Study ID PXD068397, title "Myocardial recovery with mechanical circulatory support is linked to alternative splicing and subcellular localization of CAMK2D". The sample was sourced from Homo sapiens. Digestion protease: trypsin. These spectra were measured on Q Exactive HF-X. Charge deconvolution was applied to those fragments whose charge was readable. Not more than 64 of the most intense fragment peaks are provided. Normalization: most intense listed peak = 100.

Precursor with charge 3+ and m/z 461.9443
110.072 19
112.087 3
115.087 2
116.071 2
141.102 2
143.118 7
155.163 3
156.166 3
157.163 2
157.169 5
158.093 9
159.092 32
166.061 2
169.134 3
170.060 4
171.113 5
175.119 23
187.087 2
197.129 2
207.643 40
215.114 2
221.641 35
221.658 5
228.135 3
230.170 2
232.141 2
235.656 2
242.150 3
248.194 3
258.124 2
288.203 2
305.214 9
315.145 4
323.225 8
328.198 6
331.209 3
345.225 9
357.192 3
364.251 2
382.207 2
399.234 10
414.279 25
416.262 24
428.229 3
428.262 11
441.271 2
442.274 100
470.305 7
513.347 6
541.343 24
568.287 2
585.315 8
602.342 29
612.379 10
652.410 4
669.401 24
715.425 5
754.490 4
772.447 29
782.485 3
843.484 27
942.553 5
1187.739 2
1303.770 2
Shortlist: {"(tmtpro)-HVAGLWAGLR": "99%"}
Modifications: a TMTpro tag on the N-terminus | Theoretical neutral mass: 1382.8107 Da | Precursor error: +0.2 ppm | Share of listed intensity explained: 80% | Bond coverage: 9 of 9 | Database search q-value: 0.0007 | Protein match: EMILIN-1 (EMILIN1, Q9Y6C2) | Protein positions: 754-763 | Protein's organism: Homo sapiens | Measured neutral mass: 1382.811 Da | Order taken from the database: none
Assigned peaks:
ion	m/z
b1	442.274
b1²⁺	221.641
imm W	159.092
y7	772.447
y5	602.342
y8	843.484
a1	414.279
b4	669.401
y4	416.262
b2	541.343
y1	175.119
imm H	110.072
b3	612.379
y4-NH3	399.234
y3	345.225
cleaved tag	305.214
y1-NH3	158.093
y5-NH3	585.315
int. VA-CO	143.118
a2	513.347
y3-NH3	328.198
y6	715.425
y9	942.553
int. VA	171.113
a5	754.490
int. WAG	315.145
int. AGLW	428.229
int. GLW	357.192
int. AGL	242.150
int. VAG	228.135
b5	782.485
imm R-NH3	112.087
y2	288.203
int. WA	258.124